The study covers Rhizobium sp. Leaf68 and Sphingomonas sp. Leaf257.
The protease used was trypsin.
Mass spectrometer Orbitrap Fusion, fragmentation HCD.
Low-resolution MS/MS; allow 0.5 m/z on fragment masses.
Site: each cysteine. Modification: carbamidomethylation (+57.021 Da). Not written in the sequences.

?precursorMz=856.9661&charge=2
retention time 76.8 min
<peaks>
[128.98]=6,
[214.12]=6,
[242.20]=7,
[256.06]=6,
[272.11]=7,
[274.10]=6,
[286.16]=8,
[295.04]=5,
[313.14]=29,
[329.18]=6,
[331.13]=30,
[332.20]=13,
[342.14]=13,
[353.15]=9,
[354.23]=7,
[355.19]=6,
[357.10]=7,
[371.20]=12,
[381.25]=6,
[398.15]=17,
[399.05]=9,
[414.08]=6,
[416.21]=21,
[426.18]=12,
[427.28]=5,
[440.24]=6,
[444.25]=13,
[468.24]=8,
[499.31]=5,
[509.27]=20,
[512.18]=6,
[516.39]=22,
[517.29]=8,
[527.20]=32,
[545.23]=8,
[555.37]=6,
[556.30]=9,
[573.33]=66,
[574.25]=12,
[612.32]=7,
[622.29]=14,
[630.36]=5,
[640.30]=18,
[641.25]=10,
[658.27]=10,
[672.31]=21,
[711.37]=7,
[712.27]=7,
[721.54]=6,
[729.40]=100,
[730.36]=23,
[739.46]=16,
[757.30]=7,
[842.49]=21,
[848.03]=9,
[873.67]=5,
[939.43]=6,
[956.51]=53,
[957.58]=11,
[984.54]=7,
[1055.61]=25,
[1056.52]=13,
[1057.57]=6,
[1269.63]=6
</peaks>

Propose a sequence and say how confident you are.
DGTGITLVNIGVGPSNAK 0.99

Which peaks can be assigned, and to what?
332.20: y_3, 516.39: y_5, 573.33: y_6, 672.31: y_7, 729.40: y_8, 842.49: y_9, 956.51: y_10, 1055.61: y_11, 1269.63: y_13, 274.10: b_3, 331.13: b_4, 444.25: b_5, 545.23: b_6, 658.27: b_7, 757.30: b_8, 984.54: b_10, 499.31: y_5-NH3, 555.37: y_6-H2O, 556.30: y_6-NH3, 711.37: y_8-H2O, 939.43: y_10-NH3, 256.06: b_3-H2O, 313.14: b_4-H2O, 426.18: b_5-H2O, 527.20: b_6-H2O, 640.30: b_7-H2O, 739.46: b_8-H2O, 416.21: a_5, 630.36: a_7, 848.03: parent-H2O++, 574.25: y_6 iso1, 730.36: y_8 iso1, 957.58: y_10 iso1, 1056.52: y_11 iso1

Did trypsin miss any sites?
No missed cleavages.

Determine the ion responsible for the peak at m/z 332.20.
m/z 332.20 is due to y_3, that is, the last 3 residues (NAK), charge 1+.